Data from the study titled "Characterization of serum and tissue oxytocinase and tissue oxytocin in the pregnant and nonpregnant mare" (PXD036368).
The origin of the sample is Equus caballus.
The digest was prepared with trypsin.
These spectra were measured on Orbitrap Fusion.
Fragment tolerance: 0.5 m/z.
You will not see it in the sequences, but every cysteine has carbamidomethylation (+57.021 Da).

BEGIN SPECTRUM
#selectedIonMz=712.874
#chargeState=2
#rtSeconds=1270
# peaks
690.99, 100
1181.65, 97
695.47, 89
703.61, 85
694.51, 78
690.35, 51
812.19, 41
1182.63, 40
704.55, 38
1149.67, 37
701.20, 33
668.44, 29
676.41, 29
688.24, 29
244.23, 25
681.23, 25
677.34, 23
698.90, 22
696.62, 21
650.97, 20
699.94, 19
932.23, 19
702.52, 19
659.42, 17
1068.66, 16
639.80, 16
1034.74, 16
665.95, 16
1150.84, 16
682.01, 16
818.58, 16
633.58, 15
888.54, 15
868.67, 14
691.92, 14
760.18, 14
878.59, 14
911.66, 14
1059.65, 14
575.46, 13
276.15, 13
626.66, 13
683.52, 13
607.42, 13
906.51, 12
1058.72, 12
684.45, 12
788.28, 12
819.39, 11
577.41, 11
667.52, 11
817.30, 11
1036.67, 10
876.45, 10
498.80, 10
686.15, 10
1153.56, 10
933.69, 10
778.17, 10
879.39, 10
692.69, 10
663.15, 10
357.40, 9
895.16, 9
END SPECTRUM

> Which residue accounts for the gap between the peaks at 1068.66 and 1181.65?
It works out to 112.99, which fits leucine or isoleucine (L/I) (residue mass 113.08).

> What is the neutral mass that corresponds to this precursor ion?
1423.733 Da, found by subtracting 1.00728 from the m/z and multiplying the difference by 2.

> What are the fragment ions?
244.23 = y2; 276.15 = b2; 357.40 = y3; 575.46 = y10^2; 607.42 = b5; 633.58 = y5; 703.61 = precursor-H2O^2; 818.58 = y7; 933.69 = y8; 1034.74 = y9; 1068.66 = b9; 1149.67 = y10; 1150.84 = y10 M+1; 1181.65 = b10; 1182.63 = b10 M+1

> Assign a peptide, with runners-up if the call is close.
FQDTDGKYLLPK (prob. 98%)

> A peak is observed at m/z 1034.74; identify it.
The ion y9 accounts for m/z 1034.74: the last 9 residues (TDGKYLLPK), charge 1+.